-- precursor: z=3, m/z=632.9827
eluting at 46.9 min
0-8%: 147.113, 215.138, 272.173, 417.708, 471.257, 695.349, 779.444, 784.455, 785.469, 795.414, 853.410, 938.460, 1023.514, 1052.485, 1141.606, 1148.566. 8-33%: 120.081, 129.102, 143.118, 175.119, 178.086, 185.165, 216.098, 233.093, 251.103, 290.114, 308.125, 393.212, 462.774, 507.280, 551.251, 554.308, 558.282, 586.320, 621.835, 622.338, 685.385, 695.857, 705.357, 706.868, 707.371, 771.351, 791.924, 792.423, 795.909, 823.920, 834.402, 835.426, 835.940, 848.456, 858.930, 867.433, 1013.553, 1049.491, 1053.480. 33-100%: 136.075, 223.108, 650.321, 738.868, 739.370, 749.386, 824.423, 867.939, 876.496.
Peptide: YSGISM(+15.99)TQHPQYITVR [firm]
Theoretical neutral mass: 1895.9200 Da
Error: +3.3 ppm
Bonds covered: 11 of 15
Organism: Pisum sativum
Order not shown by the fragments: Q11-V15
Annotated peaks:
136.075	immonium Y
175.119	y1
215.138	internal IT
223.108	a2
233.093	b2-H2O
251.103	b2
290.114	b3-H2O
308.125	b3
507.280	y8++
621.835	y10++
622.338	y10++ M+1
695.349	y11++
706.868	y12-CH4SO++
707.371	y12-CH4SO++ M+1
738.868	y12++
739.370	y12++ M+1
779.444	y6
791.924	y14-CH4SO++
795.414	y13++
795.909	y13++ M+1
823.920	y14++
824.423	y14++ M+1
858.930	y15-NH3++
867.433	y15++
876.496	y7
1013.553	y8
1141.606	y9

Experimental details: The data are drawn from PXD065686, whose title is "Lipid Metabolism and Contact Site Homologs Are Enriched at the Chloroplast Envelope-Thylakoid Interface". The sample material stems from Lathyrus oleraceus. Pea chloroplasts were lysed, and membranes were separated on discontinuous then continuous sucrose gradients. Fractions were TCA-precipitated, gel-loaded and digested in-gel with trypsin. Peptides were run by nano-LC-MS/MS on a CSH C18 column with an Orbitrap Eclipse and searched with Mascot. Conditions of this sample: material: chloroplast membrane fraction; extract: sucrose gradient membrane fraction, in-gel tryptic digest. The peptides come from proteins digested with trypsin. The instrument used was Orbitrap Eclipse.